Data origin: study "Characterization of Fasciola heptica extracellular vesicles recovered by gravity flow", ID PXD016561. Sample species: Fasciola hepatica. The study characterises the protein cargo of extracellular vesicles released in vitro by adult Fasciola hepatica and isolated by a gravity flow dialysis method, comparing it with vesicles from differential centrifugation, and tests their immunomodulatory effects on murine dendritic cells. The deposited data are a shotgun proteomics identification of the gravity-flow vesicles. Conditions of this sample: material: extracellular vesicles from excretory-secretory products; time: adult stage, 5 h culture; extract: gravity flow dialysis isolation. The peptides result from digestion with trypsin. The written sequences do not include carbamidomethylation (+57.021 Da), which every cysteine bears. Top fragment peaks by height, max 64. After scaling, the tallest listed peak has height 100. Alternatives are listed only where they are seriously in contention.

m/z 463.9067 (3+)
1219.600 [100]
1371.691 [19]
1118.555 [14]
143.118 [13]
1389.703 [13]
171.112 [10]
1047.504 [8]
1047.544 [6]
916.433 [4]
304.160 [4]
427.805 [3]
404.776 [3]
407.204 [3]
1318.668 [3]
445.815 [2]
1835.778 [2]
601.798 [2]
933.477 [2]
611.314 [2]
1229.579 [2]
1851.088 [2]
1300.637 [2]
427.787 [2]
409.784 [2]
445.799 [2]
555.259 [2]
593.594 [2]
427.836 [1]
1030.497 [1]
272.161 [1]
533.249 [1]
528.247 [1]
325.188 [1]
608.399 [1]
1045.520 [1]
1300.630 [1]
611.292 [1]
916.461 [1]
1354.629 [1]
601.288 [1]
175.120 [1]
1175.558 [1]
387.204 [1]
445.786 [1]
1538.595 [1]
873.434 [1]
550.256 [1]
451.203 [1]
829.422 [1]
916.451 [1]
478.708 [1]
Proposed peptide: AVTANSSGRLEER (99%)
Mods: none
Precursor error: -1.8 ppm
Cleavages seen: 7 of 12
Protein: Aspartyl aminopeptidase (D915_003196, A0A4E0RJ08)
Location: 1181-1193
Organism: Fasciola hepatica
Stretches of unproven order: S6-E11
Identified fragments: a_2 at 143.12, b_2 at 171.11, y_1 at 175.12, b_3 at 272.16, y_2 at 304.16, b_4-H2O at 325.19, y_11^3 at 407.20, y_11-H2O^2 at 601.29, y_11-NH3^2 at 601.80, y_7-NH3 at 829.42, y_8-NH3 at 916.45, y_8 at 933.48, y_9-NH3 at 1030.50, y_9 at 1047.50, y_10 at 1118.56, y_11 at 1219.60, y_12-H2O at 1300.64, y_12 at 1318.67, parent at 1389.70